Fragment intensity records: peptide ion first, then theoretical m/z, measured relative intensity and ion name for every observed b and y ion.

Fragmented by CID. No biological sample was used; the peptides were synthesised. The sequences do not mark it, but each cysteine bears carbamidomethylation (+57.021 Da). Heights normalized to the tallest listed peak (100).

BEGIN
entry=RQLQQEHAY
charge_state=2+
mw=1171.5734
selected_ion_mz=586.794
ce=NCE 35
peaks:
{182.081, 0.9} y1
{253.118, 2.3} y2
{263.658, 0.1} b4 2+
{285.167, 0.9} b2
{327.688, 0.3} b5 2+
{388.172, 0.1} y6 2+
{390.177, 7.2} y3
{392.209, 1.1} b6 2+
{398.251, 2.5} b3
{444.714, 0.1} y7 2+
{460.738, 100.0} b7 2+
{496.257, 77.6} b8 2+
{519.220, 2.0} y4
{526.310, 6.5} b4
{647.278, 1.1} y5
{654.368, 8.7} b5
{775.337, 0.9} y6
{783.411, 27.1} b6
{888.421, 0.8} y7
{920.470, 7.0} b7
{991.507, 0.2} b8
{1016.480, 0.5} y8
END

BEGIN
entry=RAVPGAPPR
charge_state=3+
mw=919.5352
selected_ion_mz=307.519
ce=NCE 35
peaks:
{164.111, 0.1} b3 2+
{175.119, 1.9} y1
{185.116, 28.0} y3 2+
{212.637, 2.4} b4 2+
{220.634, 3.8} y4 2+
{228.146, 0.8} b2
{241.148, 3.9} b5 2+
{249.145, 0.6} y5 2+
{272.172, 4.5} y2
{276.666, 76.3} b6 2+
{297.672, 19.2} y6 2+
{325.193, 16.2} b7 2+
{327.214, 15.6} b3
{347.206, 1.6} y7 2+
{369.224, 100.0} y3
{373.719, 1.3} b8 2+
{424.267, 0.1} b4
{440.262, 3.0} y4
{481.288, 45.6} b5
{497.283, 6.6} y5
{552.325, 14.6} b6
{594.336, 0.1} y6
END

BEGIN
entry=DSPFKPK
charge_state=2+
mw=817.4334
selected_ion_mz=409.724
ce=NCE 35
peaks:
{147.113, 4.5} y1
{203.066, 7.3} b2
{244.166, 6.8} y2
{260.168, 1.6} y4 2+
{288.145, 3.3} b5 2+
{300.119, 24.0} b3
{308.694, 100.0} y5 2+
{352.211, 37.8} y6 2+
{372.261, 5.4} y3
{447.187, 2.0} b4
{519.329, 8.2} y4
{575.282, 5.3} b5
{616.382, 27.1} y5
{672.335, 6.1} b6
{703.414, 0.6} y6
END

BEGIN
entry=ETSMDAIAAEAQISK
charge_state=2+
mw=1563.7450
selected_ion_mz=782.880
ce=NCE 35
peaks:
{234.145, 4.0} y2
{318.130, 2.6} b3
{347.229, 7.1} y3
{409.224, 0.4} y8 2+
{449.170, 1.8} b4
{475.287, 15.1} y4
{501.285, 3.0} y10 2+
{546.325, 32.7} y5
{564.197, 6.0} b5
{624.319, 3.1} y12 2+
{635.234, 11.4} b6
{667.835, 7.1} y13 2+
{675.367, 57.1} y6
{718.359, 22.4} y14 2+
{746.404, 72.2} y7
{748.318, 31.2} b7
{817.441, 100.0} y8
{819.355, 16.6} b8
{890.392, 14.0} b9
{930.525, 37.1} y9
{1001.563, 18.4} y10
{1019.435, 12.0} b10
{1090.472, 13.7} b11
{1116.589, 13.0} y11
{1218.531, 8.7} b12
{1247.630, 4.0} y12
{1331.615, 11.5} b13
{1334.662, 5.6} y13
{1418.647, 8.1} b14
{1435.710, 2.9} y14
END

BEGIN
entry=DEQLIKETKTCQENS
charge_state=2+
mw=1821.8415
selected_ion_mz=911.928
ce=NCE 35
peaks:
{349.135, 2.2} y3
{373.135, 37.2} b3
{477.194, 3.6} y4
{479.248, 1.5} b8 2+
{484.211, 12.4} y8 2+
{486.219, 63.8} b4
{543.295, 1.1} b9 2+
{593.819, 1.2} b10 2+
{599.304, 32.0} b5
{637.225, 8.3} y5
{669.322, 5.2} y11 2+
{673.835, 3.9} b11 2+
{725.864, 8.8} y12 2+
{727.398, 5.0} b6
{738.272, 21.0} y6
{802.385, 20.8} b13 2+
{854.415, 56.8} y14 2+
{856.441, 38.2} b7
{859.407, 60.0} b14 2+
{866.367, 33.4} y7
{957.489, 21.3} b8
{967.415, 41.1} y8
{1085.584, 33.8} b9
{1096.458, 55.8} y9
{1186.631, 12.8} b10
{1224.552, 100.0} y10
{1337.637, 35.2} y11
{1346.662, 12.8} b11
{1450.721, 6.0} y12
{1474.721, 4.0} b12
{1578.779, 0.2} y13
{1603.763, 1.6} b13
END

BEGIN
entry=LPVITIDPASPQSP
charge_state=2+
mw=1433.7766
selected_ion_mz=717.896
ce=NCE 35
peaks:
{203.103, 0.8} y2
{211.144, 0.4} b2
{310.213, 3.6} b3
{331.161, 0.9} y3
{423.297, 4.3} b4
{428.214, 56.9} y4
{515.246, 13.5} y5
{524.344, 4.4} b5
{586.283, 1.7} y6
{637.428, 21.2} b6
{683.336, 29.4} y7
{752.455, 33.4} b7
{798.363, 22.9} y8
{849.508, 0.6} b8
{911.447, 1.5} y9
{920.545, 18.4} b9
{1007.577, 100.0} b10
{1012.495, 6.2} y10
{1104.630, 0.6} b11
{1125.579, 6.7} y11
{1224.647, 0.2} y12
{1232.688, 19.1} b12
{1319.721, 27.5} b13
{1321.700, 1.7} y13
END

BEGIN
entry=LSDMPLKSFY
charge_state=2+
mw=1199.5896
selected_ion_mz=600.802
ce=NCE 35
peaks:
{182.081, 10.9} y1
{201.123, 4.0} b2
{316.150, 32.8} b3
{329.150, 5.6} y2
{329.184, 5.6} y5 2+
{377.710, 3.0} y6 2+
{393.215, 0.3} b7 2+
{416.182, 2.8} y3
{436.731, 0.4} b8 2+
{443.231, 0.9} y7 2+
{447.191, 15.7} b4
{510.265, 6.5} b9 2+
{544.244, 10.3} b5
{544.260, 10.3} y9 2+
{544.277, 10.3} y4
{657.328, 7.7} b6
{657.361, 7.7} y5
{754.413, 100.0} y6
{785.423, 8.7} b7
{872.455, 8.6} b8
{885.454, 9.7} y7
{1000.481, 18.9} y8
{1019.523, 56.1} b9
{1087.513, 4.3} y9
END

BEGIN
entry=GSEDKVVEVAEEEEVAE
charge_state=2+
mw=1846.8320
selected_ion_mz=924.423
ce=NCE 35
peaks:
{318.166, 2.8} y3
{389.130, 2.7} b4
{447.209, 2.9} y4
{472.240, 0.8} b9 2+
{507.759, 0.9} b10 2+
{517.225, 10.7} b5
{572.280, 1.5} b11 2+
{576.251, 3.0} y5
{616.294, 25.0} b6
{636.801, 1.6} b12 2+
{701.323, 13.1} b13 2+
{705.294, 13.0} y6
{715.362, 65.0} b7
{730.362, 3.9} y13 2+
{765.844, 58.9} b14 2+
{787.875, 11.3} y14 2+
{815.378, 43.5} b15 2+
{834.336, 28.9} y7
{844.405, 42.0} b8
{850.897, 38.5} b16 2+
{852.397, 3.9} y15 2+
{905.373, 59.3} y8
{943.473, 100.0} b9
{1004.442, 21.2} y9
{1014.510, 67.7} b10
{1133.484, 31.5} y10
{1143.553, 29.7} b11
{1232.553, 6.0} y11
{1272.595, 19.9} b12
{1331.621, 1.3} y12
{1401.638, 14.9} b13
{1459.716, 1.8} y13
{1530.681, 15.7} b14
{1574.743, 0.1} y14
{1629.749, 8.3} b15
{1700.786, 0.7} b16
END

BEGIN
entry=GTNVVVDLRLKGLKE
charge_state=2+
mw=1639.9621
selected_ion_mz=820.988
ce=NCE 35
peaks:
{273.119, 3.1} b3
{276.155, 4.7} y2
{372.188, 8.3} b4
{389.239, 1.6} y3
{422.274, 0.2} y7 2+
{446.261, 13.5} y4
{471.256, 7.2} b5
{477.772, 0.7} b9 2+
{478.816, 1.5} y8 2+
{534.314, 0.3} b10 2+
{536.330, 0.5} y9 2+
{570.325, 4.6} b6
{574.356, 5.3} y5
{585.864, 3.6} y10 2+
{598.362, 1.5} b11 2+
{626.872, 4.7} b12 2+
{635.398, 4.7} y11 2+
{683.414, 13.6} b13 2+
{684.932, 10.0} y12 2+
{685.352, 10.0} b7
{687.440, 5.5} y6
{741.954, 9.7} y13 2+
{747.462, 100.0} b14 2+
{792.478, 2.6} y14 2+
{798.436, 3.6} b8
{843.541, 7.8} y7
{954.537, 8.6} b9
{956.625, 44.0} y8
{1067.621, 7.3} b10
{1071.652, 21.9} y9
{1170.720, 27.4} y10
{1195.716, 43.1} b11
{1252.737, 5.5} b12
{1269.789, 20.3} y11
{1365.821, 14.6} b13
{1368.857, 1.6} y12
{1482.900, 0.4} y13
{1493.916, 0.3} b14
END

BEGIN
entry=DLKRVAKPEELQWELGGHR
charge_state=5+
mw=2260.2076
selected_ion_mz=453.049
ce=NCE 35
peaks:
{156.593, 6.6} y2 2+
{175.119, 7.1} y1
{179.110, 0.1} b3 2+
{180.440, 2.0} y5 3+
{185.103, 5.0} y3 2+
{213.614, 14.9} y4 2+
{223.454, 0.6} y6 3+
{228.478, 1.5} b6 3+
{229.118, 3.8} b2
{257.161, 1.1} b4 2+
{270.156, 24.8} y5 2+
{271.176, 7.6} b7 3+
{285.480, 1.2} y7 3+
{303.527, 3.3} b8 3+
{312.178, 3.3} y2
{328.167, 1.1} y8 3+
{342.214, 1.1} b6 2+
{346.542, 2.8} b9 3+
{357.213, 4.3} b3
{365.861, 4.6} y9 3+
{369.199, 14.3} y3
{406.261, 4.9} b7 2+
{408.876, 7.0} y10 3+
{426.221, 100.0} y4
{427.250, 42.3} b11 3+
{469.937, 18.8} b12 3+
{513.314, 9.5} b4
{519.309, 12.4} b9 2+
{526.939, 85.1} y13 3+
{531.963, 57.3} b13 3+
{539.305, 63.5} y5
{548.288, 7.5} y9 2+
{550.618, 6.2} y14 3+
{583.641, 6.3} y15 3+
{583.830, 6.3} b10 2+
{612.383, 4.7} b5
{612.672, 4.7} b15 3+
{612.810, 4.7} y10 2+
{631.679, 5.0} b16 3+
{635.674, 3.8} y16 3+
{640.372, 11.7} b11 2+
{668.347, 5.0} y6
{677.331, 3.1} y11 2+
{678.373, 1.3} y17 3+
{683.420, 3.5} b6
{696.373, 3.3} b18 3+
{704.401, 44.0} b12 2+
{716.068, 0.4} y18 3+
{789.905, 2.3} y13 2+
{797.441, 27.0} b13 2+
{811.515, 0.7} b7
{825.423, 0.4} y14 2+
{854.427, 1.3} y7
{861.962, 6.5} b14 2+
{908.568, 0.1} b8
{918.504, 0.2} b15 2+
{982.485, 0.1} y8
{1037.610, 0.1} b9
{1044.055, 0.1} b18 2+
{1166.653, 0.1} b10
END

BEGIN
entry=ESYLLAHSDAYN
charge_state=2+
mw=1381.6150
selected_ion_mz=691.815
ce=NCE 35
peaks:
{217.082, 0.6} b2
{296.124, 8.8} y2
{353.643, 0.3} y6 2+
{367.161, 1.6} y3
{380.145, 4.2} b3
{389.162, 0.2} y7 2+
{451.224, 0.6} b8 2+
{482.188, 1.7} y4
{493.229, 6.8} b4
{502.246, 0.6} y9 2+
{508.738, 2.5} b9 2+
{544.256, 28.0} b10 2+
{569.220, 7.4} y5
{583.777, 2.4} y10 2+
{606.313, 10.4} b5
{625.788, 100.0} b11 2+
{627.293, 2.2} y11 2+
{677.350, 6.6} b6
{706.279, 4.2} y6
{777.316, 14.9} y7
{814.409, 5.3} b7
{890.400, 9.7} y8
{901.441, 2.4} b8
{1003.484, 3.2} y9
{1016.468, 10.9} b9
{1087.505, 63.2} b10
{1166.548, 1.2} y10
{1250.569, 23.5} b11
{1253.580, 0.2} y11
END

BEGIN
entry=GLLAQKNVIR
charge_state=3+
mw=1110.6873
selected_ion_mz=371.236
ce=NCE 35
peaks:
{144.605, 1.7} y2 2+
{171.113, 18.2} b2
{175.119, 3.1} y1
{194.139, 0.7} y3 2+
{251.161, 1.3} y4 2+
{284.197, 8.9} b3
{288.203, 19.6} y2
{306.197, 3.3} b6 2+
{355.234, 7.3} b4
{363.219, 4.8} b7 2+
{379.238, 2.8} y6 2+
{387.271, 5.7} y3
{412.753, 14.3} b8 2+
{414.756, 33.0} y7 2+
{469.295, 0.8} b9 2+
{471.298, 100.0} y8 2+
{483.293, 2.1} b5
{501.314, 5.5} y4
{527.840, 2.0} y9 2+
{611.388, 1.2} b6
{629.409, 0.6} y5
{725.430, 1.2} b7
{757.468, 0.1} y6
{824.499, 0.1} b8
END

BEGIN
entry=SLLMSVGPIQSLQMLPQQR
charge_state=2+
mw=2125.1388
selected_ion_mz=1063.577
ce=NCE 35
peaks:
{303.178, 0.4} y2
{314.207, 1.3} b3
{431.236, 0.9} y3
{445.248, 1.0} b4
{528.289, 100.0} y4
{532.280, 1.3} b5
{631.348, 3.1} b6
{641.373, 25.0} y5
{671.369, 1.5} y11 2+
{688.370, 2.3} b7
{719.895, 0.4} y12 2+
{748.406, 4.2} y13 2+
{772.413, 15.7} y6
{785.423, 0.4} b8
{797.940, 4.3} y14 2+
{841.456, 7.9} y15 2+
{898.507, 2.4} b9
{900.472, 16.2} y7
{906.977, 6.4} y16 2+
{1013.556, 5.5} y8
{1026.565, 3.9} b10
{1100.588, 11.7} y9
{1113.597, 1.1} b11
{1226.681, 2.5} b12
{1228.647, 11.2} y10
{1341.731, 0.3} y11
{1354.740, 5.6} b13
{1438.783, 23.2} y12
{1485.780, 7.5} b14
{1495.805, 40.7} y13
{1594.873, 3.5} y14
{1598.865, 17.1} b15
{1681.905, 2.9} y15
{1695.917, 0.7} b16
{1812.946, 0.4} y16
{1823.976, 0.7} b17
{1952.034, 1.5} b18
END

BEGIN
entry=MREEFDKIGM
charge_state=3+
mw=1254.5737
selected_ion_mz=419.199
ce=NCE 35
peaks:
{150.058, 4.1} y1
{207.080, 5.5} y2
{209.099, 1.1} b3 2+
{224.633, 0.1} y4 2+
{273.621, 14.4} b4 2+
{282.147, 4.9} y5 2+
{288.149, 7.3} b2
{320.164, 4.6} y3
{347.155, 22.5} b5 2+
{355.681, 21.2} y6 2+
{404.668, 22.5} b6 2+
{417.191, 0.1} b3
{448.259, 16.4} y4
{468.716, 2.1} b7 2+
{484.723, 1.5} y8 2+
{525.258, 11.8} b8 2+
{546.234, 33.6} b4
{553.769, 36.6} b9 2+
{563.286, 100.0} y5
{693.302, 3.1} b5
{710.354, 9.1} y6
{808.329, 1.5} b6
{839.397, 0.2} y7
{936.424, 1.2} b7
END